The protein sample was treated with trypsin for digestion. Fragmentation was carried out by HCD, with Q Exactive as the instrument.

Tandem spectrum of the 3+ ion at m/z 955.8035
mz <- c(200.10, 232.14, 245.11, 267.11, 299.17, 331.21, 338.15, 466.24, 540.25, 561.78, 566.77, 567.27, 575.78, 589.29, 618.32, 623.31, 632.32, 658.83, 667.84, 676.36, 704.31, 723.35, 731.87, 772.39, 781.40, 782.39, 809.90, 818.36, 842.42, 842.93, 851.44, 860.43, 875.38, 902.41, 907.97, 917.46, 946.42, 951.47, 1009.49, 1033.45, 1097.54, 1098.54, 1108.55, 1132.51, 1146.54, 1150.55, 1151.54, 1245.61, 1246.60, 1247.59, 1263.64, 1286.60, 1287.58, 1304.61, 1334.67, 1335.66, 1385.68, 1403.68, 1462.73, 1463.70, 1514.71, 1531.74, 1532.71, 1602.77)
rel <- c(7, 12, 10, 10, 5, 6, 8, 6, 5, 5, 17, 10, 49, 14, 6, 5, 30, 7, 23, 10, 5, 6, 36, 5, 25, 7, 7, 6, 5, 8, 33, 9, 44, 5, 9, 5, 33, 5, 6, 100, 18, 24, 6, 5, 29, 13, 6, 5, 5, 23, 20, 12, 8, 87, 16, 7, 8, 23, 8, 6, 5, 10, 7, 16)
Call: EHAKPISDSNAIAQVGTISAGNDEEVGR
How sure: near certain, 98%
Lower-ranked matches: none close
Mods: none | Chemical formula: C118H193N37O46 | Calculated mass: 2864.3900 Da | Error: -0.5 ppm | Explained intensity: 84% | Bond coverage: 19 of 27 | Neutral mass: 2864.389 Da | Peptide ends: one end was not made by the enzyme
Assigned peaks:
200.10	int AQ
232.14	y2
267.11	b2
299.17	int NAI
331.21	y3
338.15	b3
466.24	b4
540.25	b10++
566.77	b11-H2O++
567.27	b11-NH3++
575.78	b11++
589.29	y5
623.31	b12-H2O++
632.32	b12++
658.83	b13-H2O++
667.84	b13++
704.31	y6
723.35	b14-NH3++
731.87	b14++
772.39	b15-H2O++
781.40	b15++
809.90	b16++
818.36	y7
851.44	b17-H2O++
860.43	b17++
875.38	y8
907.97	b18-H2O++
946.42	y9
1033.45	y10
1146.54	y11
1150.55	b11
1246.60	b12-NH3
1247.59	y12
1263.64	b12
1286.60	y13-H2O
1287.58	y13-NH3
1304.61	y13
1334.67	b13
1385.68	y14-H2O
1403.68	y14
1462.73	b14
1514.71	y15-NH3
1531.74	y15
1602.77	y16